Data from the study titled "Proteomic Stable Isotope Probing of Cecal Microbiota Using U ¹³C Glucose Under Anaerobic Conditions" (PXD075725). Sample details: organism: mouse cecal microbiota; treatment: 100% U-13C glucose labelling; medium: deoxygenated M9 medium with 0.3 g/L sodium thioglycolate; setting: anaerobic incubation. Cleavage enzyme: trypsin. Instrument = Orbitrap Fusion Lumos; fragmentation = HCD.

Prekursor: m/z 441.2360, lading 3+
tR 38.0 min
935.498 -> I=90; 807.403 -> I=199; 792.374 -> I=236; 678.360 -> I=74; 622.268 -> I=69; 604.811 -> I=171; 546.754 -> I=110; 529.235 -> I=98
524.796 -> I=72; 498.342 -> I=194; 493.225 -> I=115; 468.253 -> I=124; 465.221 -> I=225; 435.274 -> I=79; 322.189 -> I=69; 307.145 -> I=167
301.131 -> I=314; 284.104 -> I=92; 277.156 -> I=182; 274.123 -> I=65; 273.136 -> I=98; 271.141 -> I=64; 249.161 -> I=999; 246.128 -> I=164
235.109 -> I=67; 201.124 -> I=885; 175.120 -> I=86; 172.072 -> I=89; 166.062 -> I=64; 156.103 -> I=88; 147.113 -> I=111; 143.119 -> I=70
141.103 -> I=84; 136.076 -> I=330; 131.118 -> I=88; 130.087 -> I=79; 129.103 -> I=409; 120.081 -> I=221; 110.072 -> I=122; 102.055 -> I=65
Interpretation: LC[Carbamidomethyl]LKEQDIFR
Posterior probability: 99%
Modifications: carbamidomethylation on C2; Chemical formula: C58H96N16O17S; Calculated mass: 1320.6860 Da; Precursor error: +0.1 ppm; Intensity explained: 21%; Bonds covered: 8 of 9; Precursor neutral mass: 1320.686 Da
What each peak is:
- imm(E), 102.055
- imm(F), 120.081
- y1, 175.120
- a2, 246.128
- b2, 274.123
- y2, 322.189
- y3, 435.274
- y7++, 468.253
- y8++, 524.796
- y9++, 604.811
- y5, 678.360
- y6, 807.403
- y7, 935.498